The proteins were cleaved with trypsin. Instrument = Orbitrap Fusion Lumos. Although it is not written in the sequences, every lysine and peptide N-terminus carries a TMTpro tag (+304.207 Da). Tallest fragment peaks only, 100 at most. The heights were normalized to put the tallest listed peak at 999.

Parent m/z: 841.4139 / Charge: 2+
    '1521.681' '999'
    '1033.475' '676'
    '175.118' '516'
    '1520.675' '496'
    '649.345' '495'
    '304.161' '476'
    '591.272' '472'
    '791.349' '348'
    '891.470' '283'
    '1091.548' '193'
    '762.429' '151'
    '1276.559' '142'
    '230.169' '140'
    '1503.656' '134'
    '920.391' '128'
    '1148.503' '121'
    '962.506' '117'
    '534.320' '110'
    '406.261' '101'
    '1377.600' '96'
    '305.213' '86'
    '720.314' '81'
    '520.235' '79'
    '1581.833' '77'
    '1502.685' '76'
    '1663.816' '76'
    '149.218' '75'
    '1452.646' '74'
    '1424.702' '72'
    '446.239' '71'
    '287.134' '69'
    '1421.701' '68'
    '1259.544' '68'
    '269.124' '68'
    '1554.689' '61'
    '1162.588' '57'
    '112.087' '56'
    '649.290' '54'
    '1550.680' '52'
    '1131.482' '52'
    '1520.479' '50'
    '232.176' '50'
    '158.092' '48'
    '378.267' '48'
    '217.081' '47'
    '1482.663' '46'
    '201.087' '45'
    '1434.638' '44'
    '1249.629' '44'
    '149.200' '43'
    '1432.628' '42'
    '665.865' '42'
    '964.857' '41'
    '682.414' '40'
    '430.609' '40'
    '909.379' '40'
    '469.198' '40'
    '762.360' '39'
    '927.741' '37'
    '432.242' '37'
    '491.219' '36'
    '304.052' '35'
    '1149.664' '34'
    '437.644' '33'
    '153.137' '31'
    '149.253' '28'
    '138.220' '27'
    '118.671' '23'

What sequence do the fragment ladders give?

Neutral mass 1680.813 Da (precursor m/z 841.4139, 2+).

Stepping through the y ions from the C-terminus, beginning from water plus a proton (19.018):
y1 175.118: +156.100 = R
y2 304.161: +129.043 = E
y4 520.235: +216.074 = possibly C + L/I, or D + T, or E + S (order not shown)
y5 591.272: +71.037 = A
y6 720.314: +129.042 = E
y7 791.349: +71.035 = A
y8 920.391: +129.042 = E
y9 1033.475: +113.084 = L/I
y10 1148.503: +115.028 = D
y11 1276.559: +128.056 = Q
From the last y ion to the intact peptide (MH+): 405.26 = T with the terminal +304.21

For the b series, read from the N-terminus and start from a proton (1.007):
b1 406.261: +405.254 = T with the terminal +304.21
b2 534.320: +128.059 = Q
b3 649.345: +115.025 = D
b4 762.429: +113.084 = L/I
b5 891.470: +129.041 = E
b6 962.506: +71.036 = A
b7 1091.548: +129.042 = E
b8 1162.588: +71.040 = A
b9 1249.629: +87.041 = S
MH+ minus water minus the last b ion: 414.18 = a gap, not read here

From b 1249.629, y 304.161 and the neutral mass: 129.04 = E

This spectrum was matched to TQDIEAEASEER, which has a computed mass of 1680.813 Da. Note that the steps do not separate L from I.

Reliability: firm
Peak identities: {"1033.475": "y_9", "175.118": "y_1", "649.345": "b_3", "304.161": "y_2", "591.272": "y_5", "791.349": "y_7", "891.470": "b_5", "1091.548": "b_7", "762.429": "b_4", "1276.559": "y_11", "920.391": "y_8", "1148.503": "y_10", "962.506": "b_6", "534.320": "b_2", "406.261": "b_1", "305.213": "whole tag", "720.314": "y_6", "520.235": "y_4", "287.134": "y_2-NH3", "1259.544": "y_11-NH3", "1162.588": "b_8", "112.087": "Imm-R-NH3", "1131.482": "y_10-NH3", "158.092": "y_1-NH3", "378.267": "a_1", "217.081": "int(SE)", "201.087": "int(EA)", "1249.629": "b_9"}